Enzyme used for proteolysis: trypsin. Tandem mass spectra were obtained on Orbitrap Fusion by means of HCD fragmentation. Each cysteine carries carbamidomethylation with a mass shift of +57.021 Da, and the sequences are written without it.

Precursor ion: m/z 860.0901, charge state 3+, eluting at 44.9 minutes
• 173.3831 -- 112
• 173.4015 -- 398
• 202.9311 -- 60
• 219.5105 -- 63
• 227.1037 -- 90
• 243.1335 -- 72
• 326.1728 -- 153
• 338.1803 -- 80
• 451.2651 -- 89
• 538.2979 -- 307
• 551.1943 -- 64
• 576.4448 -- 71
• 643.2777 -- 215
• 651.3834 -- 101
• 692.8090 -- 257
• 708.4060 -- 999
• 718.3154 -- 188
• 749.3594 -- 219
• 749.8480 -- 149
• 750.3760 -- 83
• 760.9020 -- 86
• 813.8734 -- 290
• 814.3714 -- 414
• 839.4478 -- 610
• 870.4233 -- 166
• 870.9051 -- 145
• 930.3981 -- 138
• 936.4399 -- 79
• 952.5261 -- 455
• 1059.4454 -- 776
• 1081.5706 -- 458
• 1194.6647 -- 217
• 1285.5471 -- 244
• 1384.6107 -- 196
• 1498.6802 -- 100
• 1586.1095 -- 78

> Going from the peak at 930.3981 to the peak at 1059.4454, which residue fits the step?
The peaks are 129.0473 apart, matching glutamate (E) with residue mass 129.0426.

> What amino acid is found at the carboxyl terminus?
Residue: arginine (R).

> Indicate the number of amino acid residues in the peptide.
Its length is 22 residues.

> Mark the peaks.
227.1037 → EP internal
243.1335 → LE internal
326.1728 → PEV internal
338.1803 → y2
451.2651 → y3
538.2979 → y4
643.2777 → b11²⁺
651.3834 → y5
692.8090 → b12²⁺
708.4060 → y6
718.3154 → b6
749.3594 → b13²⁺
813.8734 → b14²⁺
814.3714 → b14²⁺ iso1
839.4478 → y7
870.4233 → b15²⁺
930.3981 → b8
952.5261 → y8
1059.4454 → b9
1081.5706 → y9
1194.6647 → y10
1285.5471 → b11
1384.6107 → b12

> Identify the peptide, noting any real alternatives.
1. RIDAM[+15.9949]DPDEPEVLELMGLSLYR | 0.99

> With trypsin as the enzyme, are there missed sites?
The count is 1, after R1.

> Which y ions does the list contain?
y2, y3, y4, y5, y6, y7, y8, y9 and y10.